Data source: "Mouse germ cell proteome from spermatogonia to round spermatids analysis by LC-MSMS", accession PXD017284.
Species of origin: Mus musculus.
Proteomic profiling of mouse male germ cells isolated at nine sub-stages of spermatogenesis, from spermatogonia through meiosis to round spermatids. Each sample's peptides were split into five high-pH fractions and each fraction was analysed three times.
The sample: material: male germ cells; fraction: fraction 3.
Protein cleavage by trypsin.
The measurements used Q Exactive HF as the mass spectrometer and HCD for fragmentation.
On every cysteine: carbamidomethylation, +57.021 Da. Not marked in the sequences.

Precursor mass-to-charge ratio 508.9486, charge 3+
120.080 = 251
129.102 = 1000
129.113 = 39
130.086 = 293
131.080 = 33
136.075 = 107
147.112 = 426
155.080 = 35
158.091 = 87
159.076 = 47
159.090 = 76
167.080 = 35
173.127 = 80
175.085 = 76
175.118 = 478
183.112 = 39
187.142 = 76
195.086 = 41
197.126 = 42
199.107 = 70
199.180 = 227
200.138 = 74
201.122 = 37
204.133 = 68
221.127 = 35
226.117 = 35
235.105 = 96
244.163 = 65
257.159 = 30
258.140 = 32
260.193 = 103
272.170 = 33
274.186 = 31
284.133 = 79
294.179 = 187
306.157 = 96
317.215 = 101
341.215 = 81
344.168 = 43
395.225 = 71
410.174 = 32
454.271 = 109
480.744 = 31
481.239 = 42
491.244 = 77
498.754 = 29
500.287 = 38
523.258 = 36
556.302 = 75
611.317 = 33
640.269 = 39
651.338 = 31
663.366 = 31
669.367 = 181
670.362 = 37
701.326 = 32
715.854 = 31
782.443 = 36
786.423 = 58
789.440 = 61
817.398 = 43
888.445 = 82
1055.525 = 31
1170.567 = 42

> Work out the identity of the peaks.
147.112 = y1, 260.193 = y2, 317.215 = y3, 454.271 = y4, 669.367 = y6, 782.443 = y7, 1055.525 = y10, 1170.567 = y11, 129.102 = y1-18, 130.086 = y1-17, 651.338 = y6-18, 491.244 = y9-17^2, 199.180 = a2, 410.174 = SQHG internal

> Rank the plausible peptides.
1. ILKDGDTLSQHGIK | 99%

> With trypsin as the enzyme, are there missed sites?
1 in total, after K3.